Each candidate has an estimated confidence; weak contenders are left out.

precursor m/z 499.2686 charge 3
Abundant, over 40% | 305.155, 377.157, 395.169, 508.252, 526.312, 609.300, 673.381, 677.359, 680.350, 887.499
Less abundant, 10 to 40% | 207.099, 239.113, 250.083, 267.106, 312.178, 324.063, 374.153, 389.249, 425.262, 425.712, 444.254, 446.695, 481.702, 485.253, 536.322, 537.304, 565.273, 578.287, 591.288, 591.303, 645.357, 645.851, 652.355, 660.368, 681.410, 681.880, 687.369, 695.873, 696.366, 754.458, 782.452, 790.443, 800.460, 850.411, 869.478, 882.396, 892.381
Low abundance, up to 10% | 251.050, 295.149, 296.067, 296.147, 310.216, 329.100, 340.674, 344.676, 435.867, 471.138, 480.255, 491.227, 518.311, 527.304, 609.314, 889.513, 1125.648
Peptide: HEQLTPLVRSAGTS, very strong
Mods: none | Share of listed intensity explained: 49% | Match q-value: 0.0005 | Protein: Apolipoprotein A-II (Apoa2, P09813) | Residues: 69-82 | Taxon: Mus musculus | Measured neutral mass: 1494.784 Da | Order not shown by the fragments: H1-E2, R9-G12
Assignments:
- 207.099: y2
- 239.113: a2
- 267.106: b2
- 296.147: b5-18^2
- 305.155: b5^2
- 310.216: internal-PLV
- 344.676: b6-18^2
- 377.157: b3-18
- 395.169: b3
- 444.254: y9^2
- 480.255: a4
- 491.227: b4-17
- 508.252: b4
- 578.287: y6
- 591.288: b5-18
- 609.300: b5
- 645.357: b12^2
- 677.359: y7
- 687.369: b13-17^2
- 695.873: b13^2
- 790.443: y8
- 869.478: y9-18
- 887.499: y9

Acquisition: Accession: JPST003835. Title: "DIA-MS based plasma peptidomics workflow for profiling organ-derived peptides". Sample source (organism): Mus musculus. Endogenous peptide extraction from mouse plasma (6 µL equivalent) and organs (400 µg equivalent); timsTOF HT LC-MS with DDA and DIA acquisition; some liver DDA runs compare precursor charge ranges 1-5 and 2-5. Experimental condition: material: plasma; extract: endogenous peptide extract. The peptides under study were measured in the absence of a protease digestion step. Which instrument? timsTOF HT.